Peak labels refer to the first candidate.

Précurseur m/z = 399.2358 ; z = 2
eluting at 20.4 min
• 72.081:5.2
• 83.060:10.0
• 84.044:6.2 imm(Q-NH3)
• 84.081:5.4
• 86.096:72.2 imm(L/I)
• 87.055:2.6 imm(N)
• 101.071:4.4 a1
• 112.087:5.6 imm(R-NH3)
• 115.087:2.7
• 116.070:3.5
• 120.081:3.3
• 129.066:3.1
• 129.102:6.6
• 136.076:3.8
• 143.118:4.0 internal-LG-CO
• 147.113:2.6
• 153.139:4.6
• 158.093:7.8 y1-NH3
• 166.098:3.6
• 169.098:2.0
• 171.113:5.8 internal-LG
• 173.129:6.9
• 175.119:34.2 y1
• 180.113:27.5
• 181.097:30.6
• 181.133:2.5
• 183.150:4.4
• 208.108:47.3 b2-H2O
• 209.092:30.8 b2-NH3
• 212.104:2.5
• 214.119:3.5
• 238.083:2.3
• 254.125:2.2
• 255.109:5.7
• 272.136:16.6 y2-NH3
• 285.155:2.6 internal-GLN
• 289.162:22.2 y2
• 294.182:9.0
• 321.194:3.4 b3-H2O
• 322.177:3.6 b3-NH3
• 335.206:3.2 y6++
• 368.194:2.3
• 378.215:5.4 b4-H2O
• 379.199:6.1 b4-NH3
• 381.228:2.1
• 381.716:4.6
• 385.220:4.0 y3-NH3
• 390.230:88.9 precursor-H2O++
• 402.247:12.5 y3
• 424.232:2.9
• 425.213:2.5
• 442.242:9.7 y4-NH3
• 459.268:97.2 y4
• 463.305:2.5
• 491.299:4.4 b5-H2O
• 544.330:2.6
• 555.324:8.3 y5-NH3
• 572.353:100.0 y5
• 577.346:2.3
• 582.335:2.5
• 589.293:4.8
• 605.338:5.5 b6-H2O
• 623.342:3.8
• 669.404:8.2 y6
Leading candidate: QPLGLNR
Confidence: confident
Modifications: none
Formula: C34H60N12O10
Monoisotopic mass: 796.4555 Da
Mass error: +1.9 ppm
Bonds covered: 6 of 6
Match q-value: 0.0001
Protein: Ribosomal protein RPL28 (RPL28, S8F371)
Position in protein: 48-54
Taxon: Toxoplasma gondii
Measured neutral mass: 796.457 Da
Stretches of unproven order: none

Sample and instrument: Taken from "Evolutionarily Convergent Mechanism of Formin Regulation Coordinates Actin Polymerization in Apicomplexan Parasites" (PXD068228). Taxon: Toxoplasma gondii ME49. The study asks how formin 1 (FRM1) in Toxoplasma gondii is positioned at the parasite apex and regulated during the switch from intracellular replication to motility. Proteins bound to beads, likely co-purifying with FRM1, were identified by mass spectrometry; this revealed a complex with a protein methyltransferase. Conditions of this sample: strain: ME49; extract: in-gel tryptic digest. Digestion was done with trypsin. The mass spectrometer was Orbitrap Eclipse.